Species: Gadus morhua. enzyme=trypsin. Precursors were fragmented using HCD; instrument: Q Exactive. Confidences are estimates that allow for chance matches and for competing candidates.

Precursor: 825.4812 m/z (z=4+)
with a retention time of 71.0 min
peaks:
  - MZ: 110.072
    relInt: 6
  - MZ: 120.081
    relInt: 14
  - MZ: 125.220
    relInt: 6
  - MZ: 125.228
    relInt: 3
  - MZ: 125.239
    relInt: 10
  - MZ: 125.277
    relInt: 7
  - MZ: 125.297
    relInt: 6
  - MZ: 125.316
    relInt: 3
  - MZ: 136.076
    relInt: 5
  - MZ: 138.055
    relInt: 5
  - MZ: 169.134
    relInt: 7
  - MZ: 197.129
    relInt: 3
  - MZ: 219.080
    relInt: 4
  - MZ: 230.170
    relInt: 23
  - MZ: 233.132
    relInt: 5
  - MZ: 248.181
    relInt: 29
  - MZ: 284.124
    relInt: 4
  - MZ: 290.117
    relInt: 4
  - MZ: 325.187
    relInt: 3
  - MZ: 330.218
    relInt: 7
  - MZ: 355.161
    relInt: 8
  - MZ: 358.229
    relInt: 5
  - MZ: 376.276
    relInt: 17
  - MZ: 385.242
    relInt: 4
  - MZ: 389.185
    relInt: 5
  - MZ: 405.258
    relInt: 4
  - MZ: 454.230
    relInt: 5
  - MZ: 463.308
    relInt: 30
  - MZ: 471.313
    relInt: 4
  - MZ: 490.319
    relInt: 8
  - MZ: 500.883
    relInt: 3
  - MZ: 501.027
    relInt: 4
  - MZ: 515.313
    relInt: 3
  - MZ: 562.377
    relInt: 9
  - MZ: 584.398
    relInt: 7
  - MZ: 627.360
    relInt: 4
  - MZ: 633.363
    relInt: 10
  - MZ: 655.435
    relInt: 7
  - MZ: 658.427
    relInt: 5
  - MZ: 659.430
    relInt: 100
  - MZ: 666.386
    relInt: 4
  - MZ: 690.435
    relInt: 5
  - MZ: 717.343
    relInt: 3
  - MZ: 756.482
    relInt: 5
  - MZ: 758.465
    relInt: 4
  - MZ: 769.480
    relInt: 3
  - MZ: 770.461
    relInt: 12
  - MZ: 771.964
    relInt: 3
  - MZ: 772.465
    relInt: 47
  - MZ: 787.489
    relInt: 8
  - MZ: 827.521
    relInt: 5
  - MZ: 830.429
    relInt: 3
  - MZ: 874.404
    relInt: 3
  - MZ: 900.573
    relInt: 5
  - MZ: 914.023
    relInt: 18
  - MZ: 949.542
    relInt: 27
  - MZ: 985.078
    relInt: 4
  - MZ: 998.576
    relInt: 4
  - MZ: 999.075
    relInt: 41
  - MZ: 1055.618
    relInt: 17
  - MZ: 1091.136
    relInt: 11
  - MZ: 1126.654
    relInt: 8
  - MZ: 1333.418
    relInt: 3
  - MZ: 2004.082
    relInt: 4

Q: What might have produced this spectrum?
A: (+229.16)-QLLATASGSQK(+229.16)PADAVLAAM(+15.99)LQPVSK(+229.16)
Estimated confidence: confident, 99%
Not ruled out: none close

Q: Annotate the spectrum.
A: y1 376.28, y2 463.31, y3 562.38, y4 659.43, y4²⁺ 330.22, y5 787.49, y6 900.57, b1 358.23, b2 471.31, b3 584.40, b4 655.44, b5 756.48, b6 827.52, b11²⁺ 772.47, b14²⁺ 914.02, b15²⁺ 949.54, b16²⁺ 999.08, b17²⁺ 1055.62, b18²⁺ 1091.14, b19²⁺ 1126.65, y5-H2O 769.48, y5-NH3 770.46, y5-H2O²⁺ 385.24, PV-CO internal 169.13, PV internal 197.13, AM(+15.99) internal 219.08, PAD internal 284.12, AAM(+15.99) internal 290.12, QPV internal 325.19, PADA internal 355.16, M(+15.99)LQ internal 389.19, PADAV internal 454.23, intact tag 230.17

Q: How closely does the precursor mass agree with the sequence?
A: The m/z calculates to 825.4807, so the error is +0.5 ppm.

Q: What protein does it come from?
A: Adenylyl cyclase-associated protein (cap1, A0A8C4ZMR7), residues 82 to 107.